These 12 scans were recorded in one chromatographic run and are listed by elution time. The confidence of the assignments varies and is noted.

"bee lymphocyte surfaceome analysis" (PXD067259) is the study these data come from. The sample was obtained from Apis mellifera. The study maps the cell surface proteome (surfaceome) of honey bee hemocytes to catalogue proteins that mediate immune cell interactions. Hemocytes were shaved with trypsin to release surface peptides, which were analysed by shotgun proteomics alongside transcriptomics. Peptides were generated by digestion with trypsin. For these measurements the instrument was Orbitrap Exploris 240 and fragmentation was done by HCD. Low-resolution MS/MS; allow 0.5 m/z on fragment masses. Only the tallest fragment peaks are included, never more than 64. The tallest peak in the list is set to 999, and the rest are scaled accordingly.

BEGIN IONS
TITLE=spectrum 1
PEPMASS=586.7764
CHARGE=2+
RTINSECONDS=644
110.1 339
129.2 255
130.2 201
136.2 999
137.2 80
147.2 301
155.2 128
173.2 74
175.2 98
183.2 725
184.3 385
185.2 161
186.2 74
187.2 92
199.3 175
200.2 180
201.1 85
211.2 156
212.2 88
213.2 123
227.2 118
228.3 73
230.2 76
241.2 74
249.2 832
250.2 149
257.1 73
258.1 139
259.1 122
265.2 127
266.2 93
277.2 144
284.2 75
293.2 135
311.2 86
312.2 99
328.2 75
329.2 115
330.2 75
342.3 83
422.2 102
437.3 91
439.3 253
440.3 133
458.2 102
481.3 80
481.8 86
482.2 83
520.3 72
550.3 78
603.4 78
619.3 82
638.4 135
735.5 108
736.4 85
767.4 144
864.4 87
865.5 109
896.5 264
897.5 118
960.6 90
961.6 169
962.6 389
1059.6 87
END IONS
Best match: LYEEAQYEK
P(correct): 0.99
Calculated mass: 1171.5397 Da; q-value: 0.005; Taxon: Apis mellifera; Neutral mass: 1171.538 Da
Assignments: 136.2 [imm Y]; 249.2 [a2]; 147.2 [y1]; 896.5 [y7]; 129.2 [y1-H2O]; 439.3 [y3]; 277.2 [b2]; 767.4 [y6]; 638.4 [y5]; 422.2 [y3-NH3]; 1059.6 [y8]; 550.3 [y4-NH3]; 284.2 [y4 2+]

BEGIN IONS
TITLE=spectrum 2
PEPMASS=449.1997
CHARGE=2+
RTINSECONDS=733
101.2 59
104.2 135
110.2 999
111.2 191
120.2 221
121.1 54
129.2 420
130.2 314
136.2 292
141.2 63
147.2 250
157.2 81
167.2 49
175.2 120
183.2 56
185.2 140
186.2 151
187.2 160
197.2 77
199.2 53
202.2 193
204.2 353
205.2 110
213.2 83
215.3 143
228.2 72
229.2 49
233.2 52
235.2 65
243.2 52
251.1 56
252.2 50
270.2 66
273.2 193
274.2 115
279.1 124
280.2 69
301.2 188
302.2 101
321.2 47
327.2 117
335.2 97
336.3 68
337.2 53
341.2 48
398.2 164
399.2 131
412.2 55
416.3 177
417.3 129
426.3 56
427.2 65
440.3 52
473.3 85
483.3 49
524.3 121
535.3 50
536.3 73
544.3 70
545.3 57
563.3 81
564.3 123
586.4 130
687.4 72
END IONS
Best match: HYDFMGK
P(correct): 0.98
Calculated mass: 896.3851 Da; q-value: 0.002; Taxon: Apis mellifera; Neutral mass: 896.385 Da
Assignments: 129.2 [y1-H2O]; 204.2 [y2]; 136.2 [imm Y]; 147.2 [y1]; 120.2 [imm F]; 273.2 [a2]; 301.2 [b2]; 416.3 [b3]; 398.2 [b3-H2O]; 187.2 [y2-NH3]; 186.2 [y2-H2O]; 104.2 [imm M]; 335.2 [y3]; 563.3 [b4]

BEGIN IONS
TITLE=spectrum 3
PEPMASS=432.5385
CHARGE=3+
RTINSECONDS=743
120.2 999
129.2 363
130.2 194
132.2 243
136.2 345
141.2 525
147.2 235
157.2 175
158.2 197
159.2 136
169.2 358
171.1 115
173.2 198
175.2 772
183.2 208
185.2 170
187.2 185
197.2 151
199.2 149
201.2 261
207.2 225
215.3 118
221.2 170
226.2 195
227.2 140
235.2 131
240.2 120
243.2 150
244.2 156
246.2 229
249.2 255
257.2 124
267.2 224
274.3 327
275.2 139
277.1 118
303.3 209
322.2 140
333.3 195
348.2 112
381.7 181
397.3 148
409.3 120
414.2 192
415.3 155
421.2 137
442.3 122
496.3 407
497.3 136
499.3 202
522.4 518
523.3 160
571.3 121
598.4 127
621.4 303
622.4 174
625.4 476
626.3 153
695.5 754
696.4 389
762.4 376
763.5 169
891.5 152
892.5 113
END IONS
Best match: IGSFEHEYGTR
P(correct): 0.99
Calculated mass: 1294.5942 Da; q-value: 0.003; Taxon: Apis mellifera; Neutral mass: 1294.594 Da
Assignments: 120.2 [imm F]; 175.2 [y1]; 625.4 [y5]; 496.3 [y4]; 762.4 [y6]; 136.2 [imm Y]; 333.3 [y3]; 381.7 [y6 2+]; 157.2 [y1-H2O]; 763.5 [y6 isotope]; 626.3 [y5 isotope]; 891.5 [y7]; 497.3 [y4 isotope]; 240.2 [b3-H2O]; 171.1 [b2]

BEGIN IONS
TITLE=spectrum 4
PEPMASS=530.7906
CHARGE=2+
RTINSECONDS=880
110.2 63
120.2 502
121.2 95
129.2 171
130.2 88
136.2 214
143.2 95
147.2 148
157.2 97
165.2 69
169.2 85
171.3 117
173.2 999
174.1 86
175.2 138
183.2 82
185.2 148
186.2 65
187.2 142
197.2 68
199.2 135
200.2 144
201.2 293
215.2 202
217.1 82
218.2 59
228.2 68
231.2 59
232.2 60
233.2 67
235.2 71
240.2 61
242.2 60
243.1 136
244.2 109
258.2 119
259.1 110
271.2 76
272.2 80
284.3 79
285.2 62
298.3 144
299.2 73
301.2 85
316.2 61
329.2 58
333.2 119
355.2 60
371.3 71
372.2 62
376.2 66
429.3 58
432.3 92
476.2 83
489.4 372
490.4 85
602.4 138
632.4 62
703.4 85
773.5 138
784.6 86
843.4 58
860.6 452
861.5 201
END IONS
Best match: SLSGNLGVTGR
P(correct): 0.99
Calculated mass: 1059.5673 Da; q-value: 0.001; Taxon: Apis mellifera; Neutral mass: 1059.567 Da
Assignments: 173.2 [a2]; 860.6 [y9]; 489.4 [y5]; 201.2 [b2]; 215.2 [y2-NH3]; 861.5 [y9 isotope]; 773.5 [y8]; 175.2 [y1]; 602.4 [y6]; 333.2 [y3]; 157.2 [y1-H2O]; 432.3 [y4]; 490.4 [y5 isotope]; 183.2 [b2-H2O]; 271.2 [b3-NH3]; 316.2 [y3-NH3]; 232.2 [y2]; 843.4 [y9-NH3]

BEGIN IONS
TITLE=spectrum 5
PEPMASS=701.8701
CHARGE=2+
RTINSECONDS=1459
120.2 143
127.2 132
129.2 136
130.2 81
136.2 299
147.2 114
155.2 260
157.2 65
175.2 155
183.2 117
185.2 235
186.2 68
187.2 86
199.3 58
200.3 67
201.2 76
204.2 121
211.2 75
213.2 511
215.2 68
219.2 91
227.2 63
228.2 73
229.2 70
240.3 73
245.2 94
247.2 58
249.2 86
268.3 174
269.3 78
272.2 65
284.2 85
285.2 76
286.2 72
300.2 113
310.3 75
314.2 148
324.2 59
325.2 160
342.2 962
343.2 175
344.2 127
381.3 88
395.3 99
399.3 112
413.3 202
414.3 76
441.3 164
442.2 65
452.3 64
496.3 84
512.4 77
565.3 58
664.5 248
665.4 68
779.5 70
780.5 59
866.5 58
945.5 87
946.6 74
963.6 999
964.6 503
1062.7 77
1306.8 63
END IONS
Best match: GPLLNQNAVDAYK
P(correct): 0.99
Calculated mass: 1401.7252 Da; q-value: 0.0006; Taxon: Apis mellifera; Neutral mass: 1401.726 Da
Assignments: 136.2 [imm Y]; 155.2 [b2]; 664.5 [y12-H2O 2+]; 268.3 [b3]; 129.2 [y1-H2O]; 127.2 [a2]; 147.2 [y1]; 381.3 [y3 or b4]; 496.3 [y4]; 310.3 [y2]; 240.3 [a3]

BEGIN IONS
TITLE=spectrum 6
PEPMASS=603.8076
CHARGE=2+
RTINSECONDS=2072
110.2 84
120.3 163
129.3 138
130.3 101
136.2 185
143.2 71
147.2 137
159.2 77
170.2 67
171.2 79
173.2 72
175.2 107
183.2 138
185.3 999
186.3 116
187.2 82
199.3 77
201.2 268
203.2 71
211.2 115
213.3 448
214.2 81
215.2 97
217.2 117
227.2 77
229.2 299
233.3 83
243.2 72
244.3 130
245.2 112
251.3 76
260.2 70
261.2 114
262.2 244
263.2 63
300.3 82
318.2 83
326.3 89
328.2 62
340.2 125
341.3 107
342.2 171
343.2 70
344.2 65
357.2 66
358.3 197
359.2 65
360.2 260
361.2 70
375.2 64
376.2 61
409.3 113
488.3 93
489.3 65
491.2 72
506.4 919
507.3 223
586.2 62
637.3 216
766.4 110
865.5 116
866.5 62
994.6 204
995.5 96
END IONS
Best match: IVEVEMPFDK
P(correct): 0.99
Calculated mass: 1205.6002 Da; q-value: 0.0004; Taxon: Apis mellifera; Neutral mass: 1205.601 Da
Assignments: 185.3 [a2]; 506.4 [y4]; 213.3 [b2]; 262.2 [y2]; 507.3 [y4 isotope]; 637.3 [y5]; 994.6 [y8]; 342.2 [b3]; 120.3 [imm F]; 129.3 [y1-H2O]; 147.2 [y1]; 244.3 [y2-H2O]; 865.5 [y7]; 409.3 [y3]; 766.4 [y6]; 995.5 [y8 isotope]; 488.3 [y4-H2O]; 866.5 [y7 isotope]

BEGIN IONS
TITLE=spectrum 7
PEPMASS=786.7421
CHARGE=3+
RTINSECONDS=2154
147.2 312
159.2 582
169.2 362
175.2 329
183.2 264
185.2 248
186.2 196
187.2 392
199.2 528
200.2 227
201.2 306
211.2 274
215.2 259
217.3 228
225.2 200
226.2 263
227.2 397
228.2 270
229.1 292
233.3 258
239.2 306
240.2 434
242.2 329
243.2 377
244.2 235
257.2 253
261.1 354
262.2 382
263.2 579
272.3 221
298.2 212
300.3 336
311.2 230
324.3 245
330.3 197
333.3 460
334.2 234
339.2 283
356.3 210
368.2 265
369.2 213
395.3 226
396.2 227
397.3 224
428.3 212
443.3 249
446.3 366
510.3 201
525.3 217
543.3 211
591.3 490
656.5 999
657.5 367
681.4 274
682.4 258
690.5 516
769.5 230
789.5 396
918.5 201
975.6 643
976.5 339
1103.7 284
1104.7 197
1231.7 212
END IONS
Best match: QKEEAIWLQQQGEVVSTVER via the M+1 peak
P(correct): 0.99
Calculated mass: 2356.2023 Da; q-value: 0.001; Taxon: Apis mellifera; Neutral mass: 2357.204 Da (M+1 peak)
Assignments: 975.6 [y9]; 159.2 [imm W]; 690.5 [y6]; 591.3 [y5]; 240.2 [b2-NH3]; 789.5 [y7]; 976.5 [y9 isotope]; 175.2 [y1]; 239.2 [b2-H2O]; 229.1 [a2]; 1103.7 [y10]; 681.4 [b6-H2O]; 368.2 [b3-H2O]; 257.2 [b2]; 443.3 [b7 2+]; 395.3 [y7 2+]; 1231.7 [y11]; 543.3 [y10-H2O 2+]; 918.5 [y8]; 1104.7 [y10 isotope]

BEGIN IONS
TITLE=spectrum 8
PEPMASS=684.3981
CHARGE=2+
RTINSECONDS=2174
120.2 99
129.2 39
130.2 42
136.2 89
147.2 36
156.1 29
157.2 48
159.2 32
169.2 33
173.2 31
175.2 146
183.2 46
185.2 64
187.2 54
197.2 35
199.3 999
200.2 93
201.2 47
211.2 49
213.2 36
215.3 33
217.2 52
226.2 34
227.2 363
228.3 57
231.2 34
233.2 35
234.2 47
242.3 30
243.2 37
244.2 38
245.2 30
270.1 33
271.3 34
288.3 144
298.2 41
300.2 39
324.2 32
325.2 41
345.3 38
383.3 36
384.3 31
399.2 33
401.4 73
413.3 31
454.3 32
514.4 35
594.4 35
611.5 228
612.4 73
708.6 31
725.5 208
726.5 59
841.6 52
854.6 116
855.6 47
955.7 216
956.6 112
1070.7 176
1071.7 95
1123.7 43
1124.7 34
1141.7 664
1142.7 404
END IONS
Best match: LIADTENPLILR
P(correct): 0.99
Calculated mass: 1366.7820 Da; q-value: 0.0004; Taxon: Apis mellifera; Neutral mass: 1366.782 Da
Assignments: 199.3 [a2]; 1141.7 [y10]; 1142.7 [y10 isotope]; 227.2 [b2]; 611.5 [y5]; 955.7 [y8]; 725.5 [y6]; 1070.7 [y9]; 175.2 [y1]; 288.3 [y2]; 854.6 [y7]; 956.6 [y8 isotope]; 1071.7 [y9 isotope]; 612.4 [y5 isotope]; 401.4 [y3]; 726.5 [y6 isotope]; 157.2 [y1-H2O]; 855.6 [y7 isotope]; 1123.7 [y10-H2O]; 298.2 [b3]; 383.3 [y3-H2O]; 594.4 [y5-NH3]; 271.3 [y2-NH3]; 413.3 [b4]; 708.6 [y6-NH3]

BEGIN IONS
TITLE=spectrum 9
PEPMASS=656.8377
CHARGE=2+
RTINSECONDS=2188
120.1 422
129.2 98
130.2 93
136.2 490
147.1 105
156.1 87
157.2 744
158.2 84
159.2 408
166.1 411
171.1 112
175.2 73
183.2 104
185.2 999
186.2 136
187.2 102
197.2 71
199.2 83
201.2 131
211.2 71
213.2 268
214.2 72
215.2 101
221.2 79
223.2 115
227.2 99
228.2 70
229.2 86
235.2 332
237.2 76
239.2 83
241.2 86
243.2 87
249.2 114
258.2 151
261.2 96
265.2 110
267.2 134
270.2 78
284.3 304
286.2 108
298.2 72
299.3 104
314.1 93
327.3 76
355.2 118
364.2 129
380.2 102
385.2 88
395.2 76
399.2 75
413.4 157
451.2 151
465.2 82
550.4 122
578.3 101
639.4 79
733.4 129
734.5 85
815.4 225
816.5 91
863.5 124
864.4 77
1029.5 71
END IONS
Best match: LVWVPHETQGF
P(correct): 0.95
Calculated mass: 1311.6612 Da; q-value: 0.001; Taxon: Apis mellifera; Neutral mass: 1311.661 Da
Assignments: 185.2 [a2]; 120.1 [imm F]; 166.1 [y1]; 159.2 [imm W]; 213.2 [b2]; 815.4 [y7]; 223.2 [y2]; 816.5 [y7 isotope]; 399.2 [b3]

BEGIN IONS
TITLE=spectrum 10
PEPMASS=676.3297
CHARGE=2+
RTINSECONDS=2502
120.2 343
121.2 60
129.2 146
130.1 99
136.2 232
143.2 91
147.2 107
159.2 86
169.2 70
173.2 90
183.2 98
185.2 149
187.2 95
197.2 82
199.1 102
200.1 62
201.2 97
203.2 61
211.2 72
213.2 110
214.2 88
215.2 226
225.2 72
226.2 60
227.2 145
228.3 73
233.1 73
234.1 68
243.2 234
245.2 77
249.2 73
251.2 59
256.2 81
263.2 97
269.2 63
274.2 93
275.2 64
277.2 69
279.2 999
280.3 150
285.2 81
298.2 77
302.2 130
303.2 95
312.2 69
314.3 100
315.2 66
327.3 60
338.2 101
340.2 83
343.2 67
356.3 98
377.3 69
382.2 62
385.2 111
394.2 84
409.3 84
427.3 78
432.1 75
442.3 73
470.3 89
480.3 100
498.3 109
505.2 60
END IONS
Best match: ELLAAAAGNFDPY
P(correct): 0.99
Calculated mass: 1350.6456 Da; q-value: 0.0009; Taxon: Apis mellifera; Neutral mass: 1350.645 Da
Assignments: 279.2 [y2]; 120.2 [imm F]; 243.2 [b2]; 136.2 [imm Y]; 215.2 [a2]; 498.3 [b5]; 338.2 [b3-H2O]; 480.3 [b5-H2O]; 356.3 [b3]; 470.3 [a5]; 394.2 [y3]; 409.3 [b4-H2O]; 427.3 [b4]; 225.2 [b2-H2O]

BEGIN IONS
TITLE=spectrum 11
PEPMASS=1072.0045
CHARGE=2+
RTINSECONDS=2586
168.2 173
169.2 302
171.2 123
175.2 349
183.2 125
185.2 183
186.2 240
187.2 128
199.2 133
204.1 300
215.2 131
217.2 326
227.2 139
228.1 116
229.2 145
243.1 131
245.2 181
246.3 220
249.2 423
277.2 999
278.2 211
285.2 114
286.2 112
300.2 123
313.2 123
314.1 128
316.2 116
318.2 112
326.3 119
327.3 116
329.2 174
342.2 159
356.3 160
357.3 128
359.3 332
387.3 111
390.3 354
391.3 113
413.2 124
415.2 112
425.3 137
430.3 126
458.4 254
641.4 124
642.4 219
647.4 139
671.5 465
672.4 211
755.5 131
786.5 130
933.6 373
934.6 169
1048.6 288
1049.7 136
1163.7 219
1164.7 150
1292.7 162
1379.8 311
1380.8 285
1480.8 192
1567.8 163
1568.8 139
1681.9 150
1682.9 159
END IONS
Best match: FELANSTSEDDFDNVVLAR via the M+1 peak
P(correct): 0.99
Calculated mass: 2140.9913 Da; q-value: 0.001; Taxon: Apis mellifera; Neutral mass: 2141.994 Da (M+1 peak)
Assignments: 277.2 [b2]; 671.5 [y6]; 249.2 [a2]; 933.6 [y8]; 390.3 [b3]; 175.2 [y1]; 359.3 [y3]; 1379.8 [y12]; 1048.6 [y9]; 1380.8 [y12 isotope]; 458.4 [y4]; 246.3 [y2]; 1163.7 [y10]; 672.4 [y6 isotope]; 1480.8 [y13]; 934.6 [y8 isotope]; 1567.8 [y14]; 1292.7 [y11]; 1682.9 [y15 isotope]; 342.2 [y3-NH3]; 1164.7 [y10 isotope]; 1681.9 [y15]; 229.2 [y2-NH3]; 1568.8 [y14 isotope]; 1049.7 [y9 isotope]; 786.5 [y7]; 391.3 [b3 isotope]

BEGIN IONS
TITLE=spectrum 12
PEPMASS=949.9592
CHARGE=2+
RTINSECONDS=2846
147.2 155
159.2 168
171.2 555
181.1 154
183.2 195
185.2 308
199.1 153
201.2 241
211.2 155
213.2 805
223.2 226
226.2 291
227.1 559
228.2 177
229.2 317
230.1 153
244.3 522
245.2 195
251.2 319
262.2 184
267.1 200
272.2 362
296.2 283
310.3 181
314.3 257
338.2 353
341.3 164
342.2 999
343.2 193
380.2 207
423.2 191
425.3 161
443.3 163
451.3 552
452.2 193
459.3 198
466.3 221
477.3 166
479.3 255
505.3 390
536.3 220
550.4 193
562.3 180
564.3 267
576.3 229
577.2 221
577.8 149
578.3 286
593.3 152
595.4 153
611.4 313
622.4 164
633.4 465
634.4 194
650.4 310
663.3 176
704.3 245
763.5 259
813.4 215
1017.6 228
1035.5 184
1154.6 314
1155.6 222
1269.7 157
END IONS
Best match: LGTPDEYAQLAEHIVEN
P(correct): 0.75
Neutral mass: 1897.904 Da
Assignments: 171.2 [b2]; 244.3 [a3]; 272.2 [b3]; 611.4 [y5]; 466.3 [b5-H2O]; 1035.5 [y9-NH3]; 262.2 [y2]; 562.3 [y10 2+]; 341.3 [a4]; 1269.7 [y11-NH3]; 595.4 [b6-H2O]; 593.3 [y5-H2O]